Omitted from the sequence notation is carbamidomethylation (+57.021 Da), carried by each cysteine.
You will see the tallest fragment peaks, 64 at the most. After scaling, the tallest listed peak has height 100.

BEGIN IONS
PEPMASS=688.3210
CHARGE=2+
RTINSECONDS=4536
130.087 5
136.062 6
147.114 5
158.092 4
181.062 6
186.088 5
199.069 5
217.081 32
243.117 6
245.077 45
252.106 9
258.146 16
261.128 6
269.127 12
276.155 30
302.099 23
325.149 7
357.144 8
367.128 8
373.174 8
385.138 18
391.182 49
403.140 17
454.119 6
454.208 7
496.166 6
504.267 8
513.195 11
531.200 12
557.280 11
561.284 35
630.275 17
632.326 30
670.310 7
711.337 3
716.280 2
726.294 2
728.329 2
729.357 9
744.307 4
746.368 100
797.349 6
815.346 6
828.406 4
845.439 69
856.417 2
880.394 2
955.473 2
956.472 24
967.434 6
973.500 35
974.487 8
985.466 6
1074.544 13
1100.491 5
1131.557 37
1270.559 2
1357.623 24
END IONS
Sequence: DEGTQVNAGIDEK (confidence 99%)
Calculated mass: 1374.6263 Da
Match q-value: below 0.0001
Observed mass: 1374.627 Da
Stretches of unproven order: D1-E2
Fragment assignments: 130.087 -> y1-17, 147.114 -> y1, 158.092 -> internal NA-28, 186.088 -> internal NA, 217.081 -> a2, 245.077 -> b2, 258.146 -> y2-18, 276.155 -> y2, 302.099 -> b3, 373.174 -> y3-18, 385.138 -> b4-18, 391.182 -> y3, 403.140 -> b4, 504.267 -> y4, 513.195 -> b5-18, 531.200 -> b5, 557.280 -> y11-18^2, 561.284 -> y5, 630.275 -> b6, 632.326 -> y6, 726.294 -> b7-18, 744.307 -> b7, 746.368 -> y7, 797.349 -> b8-18, 815.346 -> b8, 828.406 -> y8-17, 845.439 -> y8, 955.473 -> y9-18, 956.472 -> y9-17, 967.434 -> b10-18, 973.500 -> y9, 985.466 -> b10, 1074.544 -> y10, 1100.491 -> b11, 1131.557 -> y11

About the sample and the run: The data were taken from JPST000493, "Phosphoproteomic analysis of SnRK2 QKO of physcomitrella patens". Sample details: organism: Physcomitrella patens. Digested with trypsin. The peptides were measured on TripleTOF 5600.